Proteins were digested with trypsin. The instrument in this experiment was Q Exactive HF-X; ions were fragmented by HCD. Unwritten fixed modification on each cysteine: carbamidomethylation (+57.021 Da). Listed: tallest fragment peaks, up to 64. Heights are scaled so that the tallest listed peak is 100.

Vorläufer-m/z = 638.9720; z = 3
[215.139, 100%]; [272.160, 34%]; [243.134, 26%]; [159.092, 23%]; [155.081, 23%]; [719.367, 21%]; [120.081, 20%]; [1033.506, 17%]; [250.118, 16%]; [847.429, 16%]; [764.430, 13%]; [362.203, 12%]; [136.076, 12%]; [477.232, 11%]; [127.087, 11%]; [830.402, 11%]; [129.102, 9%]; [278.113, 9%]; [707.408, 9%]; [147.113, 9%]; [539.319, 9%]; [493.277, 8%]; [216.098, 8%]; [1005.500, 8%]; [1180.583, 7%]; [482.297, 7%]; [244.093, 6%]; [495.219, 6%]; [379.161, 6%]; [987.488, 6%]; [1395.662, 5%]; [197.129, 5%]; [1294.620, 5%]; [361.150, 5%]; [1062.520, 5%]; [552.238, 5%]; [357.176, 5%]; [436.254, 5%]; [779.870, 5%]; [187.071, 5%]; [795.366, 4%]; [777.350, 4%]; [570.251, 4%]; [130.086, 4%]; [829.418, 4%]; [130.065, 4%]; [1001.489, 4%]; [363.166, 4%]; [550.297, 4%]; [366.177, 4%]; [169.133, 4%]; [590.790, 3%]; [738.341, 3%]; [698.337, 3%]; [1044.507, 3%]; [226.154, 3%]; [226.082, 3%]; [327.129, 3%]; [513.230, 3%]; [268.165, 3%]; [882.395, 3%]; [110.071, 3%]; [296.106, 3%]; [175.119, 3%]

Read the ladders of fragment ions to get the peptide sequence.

Given a precursor m/z of 638.9720 and a charge of 3+, the neutral mass equals 1913.894 Da.

Starting from water plus a proton (19.018), the y series reads from the C-terminus:
y1 147.113: +128.095 = K
y3 362.203: +215.090 = possibly N + T, or Q + S
y4 477.232: +115.029 = D
y ion 719.367: +242.135 = possibly E + L/I, or K + N
y ion 847.429: +128.062 = Q
y ion 1033.506: +186.077 = W
y ion 1180.583: +147.077 = F
y ion 1294.620: +114.037 = N
y ion 1395.662: +101.042 = T
From the last y ion up to MH+: 519.24 = an open gap

b series, reading in from the N-terminus, initial value a proton (1.007):
b2 243.134: +242.127 = possibly E + L/I, or K + N
b3 357.176: +114.042 = N
b ion 882.395: +525.219 = an open gap

Across the two ladders, b 357.176 to the complement of y 1395.662: 163.07 = Y

From these steps alone: [gap 242.127]NYTNFWQ[gap 242.135]D[gap 215.090]K.

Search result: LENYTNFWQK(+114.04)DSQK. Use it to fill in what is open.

LE accounts for the 242.127 gap (calc. 242.127).
K(+114.04) accounts for the 242.135 gap (calc. 242.138).
SQ accounts for the 215.090 gap (calc. 215.091).
Its calculated mass is 1913.891 Da, and the precursor gives 1913.894.

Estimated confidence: 99%
Explained peaks:
m/z 120.081: Imm-F
m/z 129.102: y1-H2O
m/z 130.086: y1-NH3
m/z 136.076: Imm-Y
m/z 147.113: y1
m/z 159.092: Imm-W
m/z 215.139: a2
m/z 216.098: int. TN
m/z 226.082: int. EN-H2O
m/z 243.134: b2
m/z 244.093: int. EN
m/z 250.118: int. NY-CO
m/z 278.113: int. NY
m/z 357.176: b3
m/z 361.150: int. NYT-H2O
m/z 362.203: y3
m/z 363.166: int. TNF
m/z 379.161: int. NYT
m/z 477.232: y4
m/z 590.790: y8^2+
m/z 698.337: y10^2+
m/z 719.367: y5
m/z 777.350: b11^2+
m/z 779.870: y11^2+
m/z 829.418: y6-H2O
m/z 830.402: y6-NH3
m/z 847.429: y6
m/z 882.395: b7
m/z 1033.506: y7
m/z 1180.583: y8
m/z 1294.620: y9
m/z 1395.662: y10